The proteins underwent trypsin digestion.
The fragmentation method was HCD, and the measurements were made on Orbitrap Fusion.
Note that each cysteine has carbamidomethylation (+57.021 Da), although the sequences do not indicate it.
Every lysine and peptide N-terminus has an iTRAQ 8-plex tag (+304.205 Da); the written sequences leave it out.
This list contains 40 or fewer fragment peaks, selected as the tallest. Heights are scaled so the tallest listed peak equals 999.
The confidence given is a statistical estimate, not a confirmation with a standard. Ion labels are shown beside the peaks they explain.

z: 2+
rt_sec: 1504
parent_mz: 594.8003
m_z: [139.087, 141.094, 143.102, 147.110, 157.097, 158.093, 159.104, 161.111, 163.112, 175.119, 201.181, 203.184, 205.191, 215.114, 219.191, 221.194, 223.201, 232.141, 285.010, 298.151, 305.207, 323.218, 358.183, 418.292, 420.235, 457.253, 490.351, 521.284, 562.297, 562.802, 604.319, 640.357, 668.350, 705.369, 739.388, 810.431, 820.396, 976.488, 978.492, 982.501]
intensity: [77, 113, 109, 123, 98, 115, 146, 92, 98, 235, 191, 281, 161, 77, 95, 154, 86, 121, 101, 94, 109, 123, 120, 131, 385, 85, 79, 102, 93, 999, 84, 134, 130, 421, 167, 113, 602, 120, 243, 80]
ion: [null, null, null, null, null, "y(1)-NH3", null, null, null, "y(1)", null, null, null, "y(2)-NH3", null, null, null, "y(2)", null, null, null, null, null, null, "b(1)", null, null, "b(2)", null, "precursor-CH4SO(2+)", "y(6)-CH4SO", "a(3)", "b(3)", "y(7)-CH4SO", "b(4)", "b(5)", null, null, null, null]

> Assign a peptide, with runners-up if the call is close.
DTFAAM(+15.99)GR
Confidence in the match: firm, 99%

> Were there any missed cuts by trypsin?
Missed cleavages: none.

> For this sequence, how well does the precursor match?
Theoretical m/z 594.8029; mass error -4.3 ppm.

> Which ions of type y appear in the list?
y1 and y2.

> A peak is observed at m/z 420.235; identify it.
m/z: 420.235 | Ion: b(1) | Description: the first residue (D), charge 1+